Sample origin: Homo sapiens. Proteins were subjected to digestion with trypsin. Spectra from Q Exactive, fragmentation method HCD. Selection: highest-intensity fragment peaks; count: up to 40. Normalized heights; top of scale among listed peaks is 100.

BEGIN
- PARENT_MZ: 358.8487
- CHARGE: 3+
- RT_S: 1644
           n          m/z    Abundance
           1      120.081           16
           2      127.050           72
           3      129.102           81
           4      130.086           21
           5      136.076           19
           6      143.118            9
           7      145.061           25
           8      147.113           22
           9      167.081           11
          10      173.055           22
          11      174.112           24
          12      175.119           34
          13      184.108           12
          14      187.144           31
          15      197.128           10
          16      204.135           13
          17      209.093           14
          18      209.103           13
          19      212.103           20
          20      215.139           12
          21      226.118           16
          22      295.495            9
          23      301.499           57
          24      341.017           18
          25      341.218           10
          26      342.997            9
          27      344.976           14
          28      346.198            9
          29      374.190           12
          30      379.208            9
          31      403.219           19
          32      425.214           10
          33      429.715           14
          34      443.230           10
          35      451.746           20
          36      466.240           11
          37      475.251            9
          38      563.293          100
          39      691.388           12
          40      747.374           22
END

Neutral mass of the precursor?
It comes to 1073.524 Da, via (m/z − 1.00728) × 3.

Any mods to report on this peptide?
No, nothing to report.

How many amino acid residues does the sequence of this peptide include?
The peptide has 10 residues.

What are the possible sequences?
GDPNKPSGFR, near certain, 99%

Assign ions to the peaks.
120.081	imm(F)
145.061	a2
173.055	b2
175.119	y1
301.499	y8+++
346.198	y6++
379.208	y3
403.219	y7++
443.230	y8-NH3++
451.746	y8++
466.240	y4
563.293	y5
691.388	y6